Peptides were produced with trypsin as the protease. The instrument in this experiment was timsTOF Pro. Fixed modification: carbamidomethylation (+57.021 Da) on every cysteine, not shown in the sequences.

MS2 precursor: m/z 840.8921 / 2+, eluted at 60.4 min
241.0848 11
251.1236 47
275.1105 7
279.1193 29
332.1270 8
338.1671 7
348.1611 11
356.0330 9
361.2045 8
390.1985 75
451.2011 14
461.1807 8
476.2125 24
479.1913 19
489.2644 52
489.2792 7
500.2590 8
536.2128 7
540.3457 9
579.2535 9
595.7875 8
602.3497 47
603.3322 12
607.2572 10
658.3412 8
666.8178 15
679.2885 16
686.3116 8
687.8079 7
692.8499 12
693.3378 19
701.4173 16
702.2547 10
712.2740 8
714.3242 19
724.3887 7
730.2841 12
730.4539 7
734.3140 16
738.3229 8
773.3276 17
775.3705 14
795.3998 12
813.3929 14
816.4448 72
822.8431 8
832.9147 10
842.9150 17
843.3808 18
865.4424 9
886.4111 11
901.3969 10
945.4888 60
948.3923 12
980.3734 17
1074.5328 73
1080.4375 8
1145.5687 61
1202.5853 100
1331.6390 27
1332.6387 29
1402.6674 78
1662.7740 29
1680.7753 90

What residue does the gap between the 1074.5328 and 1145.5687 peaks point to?
Gap of 71.0359 observed, consistent with residue mass 71.0371 for alanine (A).

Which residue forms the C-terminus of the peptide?
K, that is, lysine.

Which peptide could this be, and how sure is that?
MFAEGAEEDVIVGDAK
Match probability: 99%

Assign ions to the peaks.
a2+ (251.1236); b2+ (279.1193); y4+ (390.1985); a4+ (451.2011); b4-H2O+ (461.1807); b4+ (479.1913); y5+ (489.2644); b5+ (536.2128); y6+ (602.3497); b6+ (607.2572); y7+ (701.4173); y15++ (775.3705); y8+ (816.4448); y9+ (945.4888); b9+ (980.3734); y10+ (1074.5328); y11+ (1145.5687); y12+ (1202.5853); y13+ (1331.6390); y13+ isotope (1332.6387); y14+ (1402.6674); p+ (1680.7753)

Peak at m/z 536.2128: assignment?
It is b5+ at m/z 536.2128: the first 5 residues (MFAEG), charge 1+.